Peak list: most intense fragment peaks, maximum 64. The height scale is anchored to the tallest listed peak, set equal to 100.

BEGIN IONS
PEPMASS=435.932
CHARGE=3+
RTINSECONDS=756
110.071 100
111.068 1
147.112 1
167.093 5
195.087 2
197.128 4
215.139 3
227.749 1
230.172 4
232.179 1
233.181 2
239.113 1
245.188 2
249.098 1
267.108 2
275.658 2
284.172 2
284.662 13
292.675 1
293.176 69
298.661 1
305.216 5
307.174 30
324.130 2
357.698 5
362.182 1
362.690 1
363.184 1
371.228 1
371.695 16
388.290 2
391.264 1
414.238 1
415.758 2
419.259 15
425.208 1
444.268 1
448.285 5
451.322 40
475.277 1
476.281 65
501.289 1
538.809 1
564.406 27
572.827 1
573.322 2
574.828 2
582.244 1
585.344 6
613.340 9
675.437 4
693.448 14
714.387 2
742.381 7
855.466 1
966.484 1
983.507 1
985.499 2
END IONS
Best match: [+304.2071]-NGNPAPK[+304.2071], 70%
Observed mass: 1304.774 Da
Assigned peaks:
| m/z | ion |
|---|---|
| 451.322 | y1+ +K[+304.2071] |
| 415.758 | y5++ |
| 444.268 | y6++ +G |
| 419.259 | b1+ +[+304.2071]-N |
| 476.281 | b2+ +G |
| 855.466 | b6+ |
| 391.264 | a1+ |
| 448.285 | a2+ |
| 305.216 | intact tag |

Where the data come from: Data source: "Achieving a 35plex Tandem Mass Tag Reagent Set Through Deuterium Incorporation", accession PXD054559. Species of origin: Homo sapiens. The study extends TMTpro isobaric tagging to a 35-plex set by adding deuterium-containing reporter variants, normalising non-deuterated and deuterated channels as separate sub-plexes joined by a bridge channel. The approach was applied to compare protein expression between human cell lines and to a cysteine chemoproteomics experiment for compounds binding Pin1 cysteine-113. Conditions of this sample: material: cells. The peptides result from digestion with trypsin. The data were collected using HCD fragmentation.